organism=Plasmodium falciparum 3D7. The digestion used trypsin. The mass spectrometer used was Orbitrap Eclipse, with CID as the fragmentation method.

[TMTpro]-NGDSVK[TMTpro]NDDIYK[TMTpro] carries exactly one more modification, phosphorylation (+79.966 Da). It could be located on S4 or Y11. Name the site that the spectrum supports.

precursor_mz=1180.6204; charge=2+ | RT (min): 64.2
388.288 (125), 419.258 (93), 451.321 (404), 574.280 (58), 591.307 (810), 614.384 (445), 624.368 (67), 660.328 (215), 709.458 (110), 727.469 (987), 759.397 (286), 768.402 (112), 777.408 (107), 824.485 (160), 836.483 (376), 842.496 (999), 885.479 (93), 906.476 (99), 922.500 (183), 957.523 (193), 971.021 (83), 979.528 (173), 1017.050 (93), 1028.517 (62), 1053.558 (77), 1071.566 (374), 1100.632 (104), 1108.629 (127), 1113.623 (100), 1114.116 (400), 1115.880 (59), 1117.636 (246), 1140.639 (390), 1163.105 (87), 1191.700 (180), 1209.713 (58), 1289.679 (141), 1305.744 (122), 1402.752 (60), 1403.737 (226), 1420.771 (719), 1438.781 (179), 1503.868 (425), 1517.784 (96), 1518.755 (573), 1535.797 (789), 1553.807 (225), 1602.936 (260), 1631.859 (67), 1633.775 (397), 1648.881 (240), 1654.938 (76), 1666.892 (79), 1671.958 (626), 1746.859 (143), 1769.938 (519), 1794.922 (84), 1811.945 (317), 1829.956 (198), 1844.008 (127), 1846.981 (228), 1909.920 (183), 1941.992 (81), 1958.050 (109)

Modification site S4, peptide [TMTpro]-NGDS[Phospho]VK[TMTpro]NDDIYK[TMTpro]. S4 accounts for y3 at 727.469, y4 at 842.496 and b8 at 1518.755, which Y11 cannot do.

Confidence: very strong
Peak identities:
| m/z | ion |
|---|---|
| 451.321 | y1 |
| 614.384 | y2 |
| 727.469 | y3 |
| 842.496 | y4 |
| 957.523 | y5 |
| 1071.566 | y6 |
| 1503.868 | y7 |
| 1602.936 | y8 |
| 1769.938 | y9 |
| 885.479 | y9 2+ |
| 1941.992 | y11 |
| 419.258 | b1 |
| 591.307 | b3 |
| 1289.679 | b6 |
| 1518.755 | b8 |
| 1633.775 | b9 |
| 1746.859 | b10 |
| 1909.920 | b11 |
| 709.458 | y3-H2O |
| 824.485 | y4-H2O |
| 1053.558 | y6-H2O |
| 1671.958 | y9-H3PO4 |
| 836.483 | y9-H3PO4 2+ |
| 1844.008 | y11-H3PO4 |
| 922.500 | y11-H3PO4 2+ |
| 574.280 | b3-NH3 |
| 660.328 | b4-H3PO4 |
| 759.397 | b5-H3PO4 |
| 1191.700 | b6-H3PO4 |
| 1305.744 | b7-H3PO4 |
| 1420.771 | b8-H3PO4 |
| 1535.797 | b9-H3PO4 |
| 768.402 | b9-H3PO4 2+ |
| 1648.881 | b10-H3PO4 |
| 1811.945 | b11-H3PO4 |
| 906.476 | b11-H3PO4 2+ |
| 777.408 | internal-K[TMTpro]NDD |